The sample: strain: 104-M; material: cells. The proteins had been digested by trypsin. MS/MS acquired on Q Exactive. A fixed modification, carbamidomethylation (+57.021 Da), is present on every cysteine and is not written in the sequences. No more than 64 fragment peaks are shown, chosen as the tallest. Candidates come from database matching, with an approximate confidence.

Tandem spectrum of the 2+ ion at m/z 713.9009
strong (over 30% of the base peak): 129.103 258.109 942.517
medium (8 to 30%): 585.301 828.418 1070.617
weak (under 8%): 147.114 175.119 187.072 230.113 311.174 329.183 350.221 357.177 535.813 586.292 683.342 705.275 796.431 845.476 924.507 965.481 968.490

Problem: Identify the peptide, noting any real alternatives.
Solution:
1. ADAVKPGLSEQALK | very high, 99%

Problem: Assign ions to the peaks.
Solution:
y1-H2O 129.103
y1 147.114
b2 187.072
a3 230.113
b3 258.109
b7-H2O++ 311.174
a4 329.183
b4 357.177
y10++ 535.813
y8 845.476
y9-H2O 924.507
y9 942.517
b10 968.490
y10 1070.617

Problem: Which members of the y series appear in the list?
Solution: y1, y8, y9 and y10.

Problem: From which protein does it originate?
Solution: PolyA polymerase family protein (BruAb1_1542, Q57BW5), residues 304 to 317.

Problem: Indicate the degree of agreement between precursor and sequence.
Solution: m/z calculated: 713.8986. Resulting error: +3.2 ppm.

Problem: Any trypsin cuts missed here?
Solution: The peptide contains none.